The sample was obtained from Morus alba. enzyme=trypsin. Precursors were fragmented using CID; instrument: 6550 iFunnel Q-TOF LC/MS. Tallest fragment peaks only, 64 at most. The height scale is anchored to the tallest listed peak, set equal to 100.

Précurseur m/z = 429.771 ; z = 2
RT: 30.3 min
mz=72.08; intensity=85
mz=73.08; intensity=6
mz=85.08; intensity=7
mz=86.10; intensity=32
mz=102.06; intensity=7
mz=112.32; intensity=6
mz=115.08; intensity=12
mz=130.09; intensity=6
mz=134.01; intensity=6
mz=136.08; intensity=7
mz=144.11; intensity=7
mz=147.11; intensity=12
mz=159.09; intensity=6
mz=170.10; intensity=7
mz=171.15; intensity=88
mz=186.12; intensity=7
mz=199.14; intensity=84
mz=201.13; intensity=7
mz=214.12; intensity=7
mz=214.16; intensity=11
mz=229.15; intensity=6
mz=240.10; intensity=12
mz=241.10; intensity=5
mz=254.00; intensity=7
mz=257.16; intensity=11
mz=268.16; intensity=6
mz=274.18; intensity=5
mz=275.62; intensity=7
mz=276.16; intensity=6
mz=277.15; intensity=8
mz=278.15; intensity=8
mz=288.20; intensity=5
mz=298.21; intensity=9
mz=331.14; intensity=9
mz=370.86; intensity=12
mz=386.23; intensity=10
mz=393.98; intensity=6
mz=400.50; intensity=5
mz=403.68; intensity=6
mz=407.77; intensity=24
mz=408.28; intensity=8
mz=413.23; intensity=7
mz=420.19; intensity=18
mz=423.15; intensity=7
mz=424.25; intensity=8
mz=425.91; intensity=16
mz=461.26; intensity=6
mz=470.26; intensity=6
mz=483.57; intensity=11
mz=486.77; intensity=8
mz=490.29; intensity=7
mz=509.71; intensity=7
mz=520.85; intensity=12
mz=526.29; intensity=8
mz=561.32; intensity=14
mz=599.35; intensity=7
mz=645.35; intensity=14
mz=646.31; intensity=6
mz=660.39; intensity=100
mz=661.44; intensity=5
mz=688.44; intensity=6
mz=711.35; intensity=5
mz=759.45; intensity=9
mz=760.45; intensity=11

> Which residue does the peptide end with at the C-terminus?
Residue: lysine (K).

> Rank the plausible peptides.
VVVATLEK - confident

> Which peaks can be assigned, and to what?
y1	147.11
y2	276.16
y4	490.29
y5	561.32
y6	660.39
y7	759.45
b2	199.14
b3	298.21
y1-NH3	130.09
a2	171.15
immonium V	72.08
immonium L/I	86.10

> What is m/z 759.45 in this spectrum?
What appears at m/z 759.45 is y7, namely the last 7 residues (VVATLEK), charge 1+.